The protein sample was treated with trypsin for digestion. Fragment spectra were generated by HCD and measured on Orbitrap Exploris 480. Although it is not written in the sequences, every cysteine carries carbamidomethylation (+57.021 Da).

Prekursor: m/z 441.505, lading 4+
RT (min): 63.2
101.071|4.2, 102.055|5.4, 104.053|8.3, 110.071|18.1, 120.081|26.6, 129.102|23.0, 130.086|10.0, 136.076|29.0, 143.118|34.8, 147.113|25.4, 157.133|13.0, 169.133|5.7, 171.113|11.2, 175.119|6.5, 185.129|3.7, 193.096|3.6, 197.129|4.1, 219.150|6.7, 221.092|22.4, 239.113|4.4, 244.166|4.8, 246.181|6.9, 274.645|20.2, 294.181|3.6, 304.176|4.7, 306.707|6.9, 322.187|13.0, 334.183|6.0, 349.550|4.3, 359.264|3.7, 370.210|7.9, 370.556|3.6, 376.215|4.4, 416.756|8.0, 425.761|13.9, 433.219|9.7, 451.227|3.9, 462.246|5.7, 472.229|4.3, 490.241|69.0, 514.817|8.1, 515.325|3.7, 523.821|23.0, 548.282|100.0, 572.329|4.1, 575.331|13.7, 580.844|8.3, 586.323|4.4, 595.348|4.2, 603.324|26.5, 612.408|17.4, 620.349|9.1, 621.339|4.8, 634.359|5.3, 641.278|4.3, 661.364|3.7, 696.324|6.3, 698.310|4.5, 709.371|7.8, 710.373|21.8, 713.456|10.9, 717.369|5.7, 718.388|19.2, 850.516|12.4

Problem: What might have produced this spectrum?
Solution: RFEGLNPVHTPGVLVK
Certainty: 99%
Next best: none

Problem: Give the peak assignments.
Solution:
- 147.113: y1
- 246.181: y2
- 359.264: y3
- 612.408: y6
- 306.707: y6^2+
- 713.456: y7
- 850.516: y8
- 425.761: y8^2+
- 523.821: y10^2+
- 349.550: y10^3+
- 580.844: y11^2+
- 304.176: b2
- 433.219: b3
- 490.241: b4
- 603.324: b5
- 717.369: b6
- 129.102: y1-18
- 130.086: y1-17
- 416.756: y8-18^2+
- 514.817: y10-18^2+
- 572.329: y11-17^2+
- 472.229: b4-18
- 462.246: a4
- 575.331: a5
- 143.118: internal GL-28
- 169.133: internal PV-28
- 171.113: internal GL
- 197.129: internal PV
- 239.113: internal HT
- 102.055: E immonium
- 110.071: H immonium
- 120.081: F immonium

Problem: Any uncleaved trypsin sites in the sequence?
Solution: n = 1; after R1.

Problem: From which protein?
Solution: L-ribulose-5-phosphate 4-epimerase (BT_0353, Q8AAV9, Bacteroides thetaiotaomicron), residues 151 to 166 (other genes whose proteins hold it: 11).

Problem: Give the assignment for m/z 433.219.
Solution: The signal at m/z 433.219 is annotated b3: the first 3 residues (RFE), charge 1+.

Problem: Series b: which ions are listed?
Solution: b2, b3, b4, b5 and b6.